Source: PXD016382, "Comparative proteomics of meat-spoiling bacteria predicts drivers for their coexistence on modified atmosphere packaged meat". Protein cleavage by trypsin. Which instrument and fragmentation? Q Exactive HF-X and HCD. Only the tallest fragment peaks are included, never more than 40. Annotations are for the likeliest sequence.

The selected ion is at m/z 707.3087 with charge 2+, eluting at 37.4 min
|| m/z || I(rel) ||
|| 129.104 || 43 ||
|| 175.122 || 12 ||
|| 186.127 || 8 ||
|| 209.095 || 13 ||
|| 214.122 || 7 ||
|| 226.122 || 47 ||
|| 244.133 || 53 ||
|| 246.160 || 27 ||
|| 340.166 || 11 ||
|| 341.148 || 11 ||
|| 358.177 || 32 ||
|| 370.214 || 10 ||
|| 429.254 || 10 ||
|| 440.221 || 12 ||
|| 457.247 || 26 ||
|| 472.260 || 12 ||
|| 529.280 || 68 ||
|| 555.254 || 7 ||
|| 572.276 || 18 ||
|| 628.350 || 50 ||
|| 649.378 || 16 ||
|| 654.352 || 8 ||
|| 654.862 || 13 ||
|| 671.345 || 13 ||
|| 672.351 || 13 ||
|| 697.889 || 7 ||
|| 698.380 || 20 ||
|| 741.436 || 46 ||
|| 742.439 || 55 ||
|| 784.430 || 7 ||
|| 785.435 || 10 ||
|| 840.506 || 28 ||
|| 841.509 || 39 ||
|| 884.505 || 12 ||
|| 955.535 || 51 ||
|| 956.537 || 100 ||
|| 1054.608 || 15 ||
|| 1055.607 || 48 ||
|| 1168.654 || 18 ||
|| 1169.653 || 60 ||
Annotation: 175.122 -> y1, 341.148 -> y5++
Peptide call: LNEDNFC(+57.02)TMNR
Chance of being right: 60%
Precursor neutral mass: 1412.603 Da